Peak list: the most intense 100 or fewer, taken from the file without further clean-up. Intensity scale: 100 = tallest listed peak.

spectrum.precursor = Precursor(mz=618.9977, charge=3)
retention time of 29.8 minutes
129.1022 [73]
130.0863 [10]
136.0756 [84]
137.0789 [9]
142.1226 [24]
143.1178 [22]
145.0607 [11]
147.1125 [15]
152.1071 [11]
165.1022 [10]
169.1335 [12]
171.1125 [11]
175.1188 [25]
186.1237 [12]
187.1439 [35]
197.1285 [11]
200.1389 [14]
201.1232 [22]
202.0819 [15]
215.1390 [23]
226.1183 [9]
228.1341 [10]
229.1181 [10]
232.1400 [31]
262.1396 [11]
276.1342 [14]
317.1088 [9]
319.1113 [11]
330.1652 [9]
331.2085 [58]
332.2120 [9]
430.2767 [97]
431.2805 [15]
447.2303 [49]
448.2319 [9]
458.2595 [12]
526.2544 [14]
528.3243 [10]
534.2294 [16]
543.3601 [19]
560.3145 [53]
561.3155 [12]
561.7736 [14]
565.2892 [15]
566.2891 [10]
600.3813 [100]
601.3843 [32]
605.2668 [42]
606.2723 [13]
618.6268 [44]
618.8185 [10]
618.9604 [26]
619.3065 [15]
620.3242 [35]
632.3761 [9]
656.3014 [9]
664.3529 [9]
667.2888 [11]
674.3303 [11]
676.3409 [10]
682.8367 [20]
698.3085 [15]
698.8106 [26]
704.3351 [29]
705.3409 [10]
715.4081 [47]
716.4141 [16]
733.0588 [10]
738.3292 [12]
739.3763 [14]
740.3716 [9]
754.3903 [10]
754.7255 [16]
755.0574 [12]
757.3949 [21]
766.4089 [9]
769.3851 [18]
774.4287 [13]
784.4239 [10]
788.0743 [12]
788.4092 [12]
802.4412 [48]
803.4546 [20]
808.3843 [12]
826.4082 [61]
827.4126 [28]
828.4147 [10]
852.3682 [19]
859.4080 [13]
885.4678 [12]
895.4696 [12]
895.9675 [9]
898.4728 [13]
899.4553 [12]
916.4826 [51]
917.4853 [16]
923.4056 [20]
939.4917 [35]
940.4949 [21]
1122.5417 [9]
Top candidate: SGYGKYLGINSDGLVVGR, 99%
Modified residues: none; Formula: C82H131N23O26; Share of listed intensity explained: 47%; Cleavages seen: 14 of 17; Protein: Protein FRG1 (FRG1, Q14331); Order taken from the database: S1-G2, G4-Y6
What each peak is: 600.38 [y6], 430.28 [y4], 136.08 [Y immonium], 826.41 [b8], 331.21 [y3], 916.48 [y9], 802.44 [y8], 715.41 [y7], 939.49 [b9], 601.38 [y6 isotope], 232.14 [y2], 827.41 [b8 isotope], 175.12 [y1], 143.12 [internal-LG-CO], 940.49 [b9 isotope], 543.36 [y5], 769.39 [b7], 917.49 [y9 isotope], 716.41 [y7 isotope], 431.28 [y4 isotope], 202.08 [internal-NS], 200.14 [internal-IN-CO], 898.47 [y9-H2O], 774.43 [y15 2+], 899.46 [y9-NH3], 186.12 [internal-GK], 145.06 [b2], 171.11 [internal-LG], 228.13 [internal-IN], 784.42 [y8-H2O], 828.41 [b8 2nd isotope], 656.30 [b6], 137.08 [Y immonium isotope], 317.11 [internal-NSD], 332.21 [y3 isotope]

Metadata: The origin of the sample is Homo sapiens. enzyme=trypsin. The experiment used HCD for fragmentation.